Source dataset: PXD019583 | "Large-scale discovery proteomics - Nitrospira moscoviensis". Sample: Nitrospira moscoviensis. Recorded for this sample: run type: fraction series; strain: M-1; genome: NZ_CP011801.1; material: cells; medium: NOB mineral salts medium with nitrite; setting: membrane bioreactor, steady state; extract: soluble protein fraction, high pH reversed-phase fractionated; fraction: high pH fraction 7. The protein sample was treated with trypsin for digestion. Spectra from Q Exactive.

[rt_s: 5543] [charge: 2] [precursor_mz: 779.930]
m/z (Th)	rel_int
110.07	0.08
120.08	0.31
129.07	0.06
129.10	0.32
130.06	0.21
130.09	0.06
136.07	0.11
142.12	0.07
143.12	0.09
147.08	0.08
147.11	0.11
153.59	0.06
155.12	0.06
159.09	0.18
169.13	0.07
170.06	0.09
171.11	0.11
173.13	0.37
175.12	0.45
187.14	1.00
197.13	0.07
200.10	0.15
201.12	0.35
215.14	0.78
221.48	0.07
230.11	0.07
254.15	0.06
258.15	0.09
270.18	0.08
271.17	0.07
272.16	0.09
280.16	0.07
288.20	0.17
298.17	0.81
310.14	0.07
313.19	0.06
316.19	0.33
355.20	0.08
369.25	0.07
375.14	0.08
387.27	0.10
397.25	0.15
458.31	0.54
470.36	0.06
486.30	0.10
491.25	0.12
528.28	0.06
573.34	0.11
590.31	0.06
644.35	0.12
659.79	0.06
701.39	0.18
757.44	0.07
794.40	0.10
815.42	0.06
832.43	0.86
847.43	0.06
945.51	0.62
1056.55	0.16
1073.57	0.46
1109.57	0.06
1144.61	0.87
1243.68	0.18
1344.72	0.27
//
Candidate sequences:
  TLTVAQLMQDAVIR (very high)
PTMs: none; Molecular formula: C67H119N19O21S; Monoisotopic mass: 1557.8549 Da; Intensity explained: 74%; Cleavages seen: 12 of 13; From protein: CBS domain-containing protein (NITMOv2_3858, A0A0K2GH08); Species: Nitrospira moscoviensis; Residues whose order the peaks leave open: T1-L2
Ions assigned:
| m/z | ion |
|---|---|
| 143.12 | internal-VA-28 |
| 171.11 | internal-VA |
| 173.13 | internal-TV-28 |
| 175.12 | y1 |
| 187.14 | a2 |
| 197.13 | b2-18 |
| 200.10 | internal-AQ |
| 201.12 | internal-TV |
| 215.14 | b2 |
| 254.15 | internal-TVA-18 |
| 271.17 | y2-17 |
| 272.16 | internal-TVA |
| 288.20 | y2 |
| 298.17 | b3-18 |
| 313.19 | internal-AQL |
| 316.19 | b3 |
| 387.27 | y3 |
| 397.25 | b4-18 |
| 458.31 | y4 |
| 528.28 | y9-18^2+ |
| 573.34 | y5 |
| 701.39 | y6 |
| 832.43 | y7 |
| 945.51 | y8 |
| 1056.55 | y9-17 |
| 1073.57 | y9 |
| 1144.61 | y10 |
| 1243.68 | y11 |
| 1344.72 | y12 |